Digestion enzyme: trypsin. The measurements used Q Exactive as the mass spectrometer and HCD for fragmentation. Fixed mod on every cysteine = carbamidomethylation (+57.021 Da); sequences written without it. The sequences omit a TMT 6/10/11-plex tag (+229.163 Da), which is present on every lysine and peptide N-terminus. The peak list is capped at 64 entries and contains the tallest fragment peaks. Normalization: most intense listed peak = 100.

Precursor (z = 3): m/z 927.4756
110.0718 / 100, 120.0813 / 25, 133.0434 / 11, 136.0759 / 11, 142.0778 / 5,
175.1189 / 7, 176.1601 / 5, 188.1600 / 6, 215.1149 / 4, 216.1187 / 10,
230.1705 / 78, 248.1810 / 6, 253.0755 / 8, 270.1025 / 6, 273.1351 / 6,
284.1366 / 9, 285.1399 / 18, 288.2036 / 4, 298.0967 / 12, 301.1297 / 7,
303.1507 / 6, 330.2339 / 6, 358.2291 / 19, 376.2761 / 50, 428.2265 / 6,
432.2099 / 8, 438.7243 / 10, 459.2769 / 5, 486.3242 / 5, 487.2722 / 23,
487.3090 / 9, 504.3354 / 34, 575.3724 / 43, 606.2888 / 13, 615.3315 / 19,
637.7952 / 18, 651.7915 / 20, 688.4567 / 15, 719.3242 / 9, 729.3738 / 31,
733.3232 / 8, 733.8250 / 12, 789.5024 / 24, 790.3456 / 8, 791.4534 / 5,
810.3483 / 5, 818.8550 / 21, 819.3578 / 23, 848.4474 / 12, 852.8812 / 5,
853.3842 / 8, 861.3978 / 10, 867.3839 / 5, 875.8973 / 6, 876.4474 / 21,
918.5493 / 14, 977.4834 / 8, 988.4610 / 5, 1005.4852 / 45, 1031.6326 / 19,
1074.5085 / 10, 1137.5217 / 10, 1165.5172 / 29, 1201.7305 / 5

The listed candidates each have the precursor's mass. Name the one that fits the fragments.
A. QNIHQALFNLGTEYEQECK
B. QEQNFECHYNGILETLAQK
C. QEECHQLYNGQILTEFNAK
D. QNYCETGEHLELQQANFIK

B

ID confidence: firm
Fragment annotation:
immonium H: 110.0718
tag ion: 230.1705
y1: 376.2761
b6: 1005.4852
y3: 575.3724
y2: 504.3354
b4: 729.3738
b7: 1165.5172
immonium F: 120.0813
y5: 789.5024
b11^2 M+1: 819.3578
b2: 487.2722
b5: 876.4474
b11^2: 818.8550
b8^2: 651.7915
y7: 1031.6326
b1: 358.2291
b3: 615.3315
y4: 688.4567
y6: 918.5493
int. CH: 298.0967
a5: 848.4474
b9^2 M+1: 733.8250
immonium C(cam): 133.0434
immonium Y: 136.0759
a7: 1137.5217
y2-17: 487.3090
b10^2: 790.3456
b9^2: 733.3232
int. HY: 301.1297
int. HY-28: 273.1351
int. CH-28: 270.1025
a1: 330.2339
y2-18: 486.3242
y9: 1201.7305
a2: 459.2769
b6-17: 988.4610
b11-17^2: 810.3483